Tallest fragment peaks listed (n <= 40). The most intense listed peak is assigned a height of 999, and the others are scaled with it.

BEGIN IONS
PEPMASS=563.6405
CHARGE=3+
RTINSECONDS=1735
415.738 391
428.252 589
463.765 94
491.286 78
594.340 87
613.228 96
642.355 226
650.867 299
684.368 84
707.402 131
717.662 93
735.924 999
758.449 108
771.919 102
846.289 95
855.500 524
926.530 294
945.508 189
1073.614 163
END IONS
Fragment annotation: y7^2 at 415.738, internal LKDA at 428.252, y11-NH3^2 at 642.355, y11^2 at 650.867, y12^2 at 707.402, y13^2 at 735.924, b14^2 at 771.919, y8 at 945.508, y9 at 1073.614
Peptide call: SMGINLKDARVEVEK
Confidence: high, 90%
Calculated mass: 1687.8927 Da; Precursor mass error: +4.1 ppm; Explained intensity: 67%; Cleavages seen: 7 of 14; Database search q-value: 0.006; Order not shown by the fragments: S1-M2, N5-L6, A9-E14

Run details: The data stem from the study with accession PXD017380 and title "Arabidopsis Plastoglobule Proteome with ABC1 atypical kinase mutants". The biological source of the sample is Arabidopsis thaliana. Sample details: strain: Col-0; time: 2.5 weeks growth; medium: soil, 16 hour photoperiod. Digested with trypsin. The peptides were measured on Q Exactive.